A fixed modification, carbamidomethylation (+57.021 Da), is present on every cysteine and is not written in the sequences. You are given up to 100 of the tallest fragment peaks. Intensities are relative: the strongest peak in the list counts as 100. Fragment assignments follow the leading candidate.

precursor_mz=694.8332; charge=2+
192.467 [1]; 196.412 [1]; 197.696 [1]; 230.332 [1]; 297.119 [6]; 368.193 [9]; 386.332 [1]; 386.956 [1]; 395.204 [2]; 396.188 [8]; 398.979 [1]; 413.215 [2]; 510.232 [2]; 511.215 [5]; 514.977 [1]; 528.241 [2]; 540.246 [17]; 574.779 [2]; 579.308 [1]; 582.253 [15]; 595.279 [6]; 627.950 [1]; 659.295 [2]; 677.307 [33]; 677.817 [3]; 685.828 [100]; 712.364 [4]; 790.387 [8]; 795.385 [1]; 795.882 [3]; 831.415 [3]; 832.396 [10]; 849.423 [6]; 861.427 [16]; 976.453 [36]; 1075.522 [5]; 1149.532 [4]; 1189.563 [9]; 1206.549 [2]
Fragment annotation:
- 685.828: precursor-H2O++
- 976.453: y9
- 677.307: y6
- 540.246: y5
- 861.427: y8
- 582.253: b6-NH3
- 832.396: b8-NH3
- 1189.563: y11
- 396.188: b4-NH3
- 790.387: y7
- 297.119: b3-NH3
- 849.423: b8
- 511.215: b5-NH3
- 1075.522: y10
- 1149.532: b11-NH3
- 712.364: b7
- 831.415: b8-H2O
- 413.215: b4
- 510.232: b5-H2O
- 574.779: b11-H2O++
- 528.241: b5
- 1206.549: b12-NH3
- 395.204: b4-H2O
Rank 1: QANVDAIHPGYGF, 99%
PTMs: none
Precursor error: -0.2 ppm
Bonds covered: 7 of 12
From protein: Pyruvate carboxylase (pycA, A0A0H3JRU9)
Residues: 75-87
Observed mass: 1387.652 Da
Peptide ends: one end was not made by the enzyme

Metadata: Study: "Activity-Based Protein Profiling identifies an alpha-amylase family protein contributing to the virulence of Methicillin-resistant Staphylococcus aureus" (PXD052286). The sample comes from Staphylococcus aureus. Proteolysis: trypsin. MS instrument: LTQ Orbitrap | fragmentation: CID.